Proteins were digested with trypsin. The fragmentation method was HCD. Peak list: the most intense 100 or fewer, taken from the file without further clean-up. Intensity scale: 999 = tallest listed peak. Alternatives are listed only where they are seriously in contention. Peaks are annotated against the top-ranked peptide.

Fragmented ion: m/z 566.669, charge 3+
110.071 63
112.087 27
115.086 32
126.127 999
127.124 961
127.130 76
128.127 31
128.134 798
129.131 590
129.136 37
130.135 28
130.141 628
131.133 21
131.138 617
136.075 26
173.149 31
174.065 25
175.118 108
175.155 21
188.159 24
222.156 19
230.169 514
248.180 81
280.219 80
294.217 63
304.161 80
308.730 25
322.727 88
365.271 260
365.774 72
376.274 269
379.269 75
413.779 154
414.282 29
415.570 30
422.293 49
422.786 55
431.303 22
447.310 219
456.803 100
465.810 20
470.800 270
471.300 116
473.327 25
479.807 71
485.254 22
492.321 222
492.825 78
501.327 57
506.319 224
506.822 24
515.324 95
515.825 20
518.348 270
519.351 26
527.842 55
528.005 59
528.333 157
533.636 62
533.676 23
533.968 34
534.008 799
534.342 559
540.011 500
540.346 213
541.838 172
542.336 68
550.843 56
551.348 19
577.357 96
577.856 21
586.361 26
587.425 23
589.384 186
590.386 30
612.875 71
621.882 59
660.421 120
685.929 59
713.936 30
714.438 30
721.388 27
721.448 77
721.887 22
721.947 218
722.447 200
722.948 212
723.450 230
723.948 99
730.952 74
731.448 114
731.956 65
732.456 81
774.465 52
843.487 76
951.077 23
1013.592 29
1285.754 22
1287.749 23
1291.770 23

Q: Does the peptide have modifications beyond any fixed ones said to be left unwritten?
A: Yes. Mods: a TMT 6/10/11-plex tag on the N-terminus, a TMT 6/10/11-plex tag on K1, phosphorylation on S4 and a TMT 6/10/11-plex tag on K10.

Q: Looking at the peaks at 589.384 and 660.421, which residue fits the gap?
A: Subtraction gives 71.037, which matches the residue mass of alanine (A) (71.037).

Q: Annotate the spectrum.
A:
376.274	y1 +K[+229.1629]
447.310	y2 +A
518.348	y3 +A
589.384	y4 +A
660.421	y5 +A
774.465	y6 +N
587.425	b1 +[+229.1629]-K[+229.1629]
294.217	b1(2+)
322.727	b2(2+) +G
379.269	b3(2+) +L
843.487	y7-H3PO4
1013.592	y9-H3PO4
413.779	b4-H3PO4(2+)
470.800	b5-H3PO4(2+)
506.319	b6-H3PO4(2+)
541.838	b7-H3PO4(2+)
577.357	b8-H3PO4(2+)
612.875	b9-H3PO4(2+)
534.008	precursor-H3PO4(3+)
230.169	cleaved tag
126.127	reporter
127.124	reporter
127.130	reporter
128.127	reporter
128.134	reporter
129.131	reporter
129.136	reporter
130.135	reporter
130.141	reporter
131.133	reporter
131.138	reporter
414.282	b4-H3PO4(2+) M+1
471.300	b5-H3PO4(2+) M+1
506.822	b6-H3PO4(2+) M+1
519.351	y3 M+1
534.342	precursor-H3PO4(3+) M+1
542.336	b7-H3PO4(2+) M+1
577.856	b8-H3PO4(2+) M+1
590.386	y4 M+1

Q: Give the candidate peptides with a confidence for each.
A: [+229.1629]-K[+229.1629]GLS[+79.9663]NAAAAK[+229.1629] (0.99)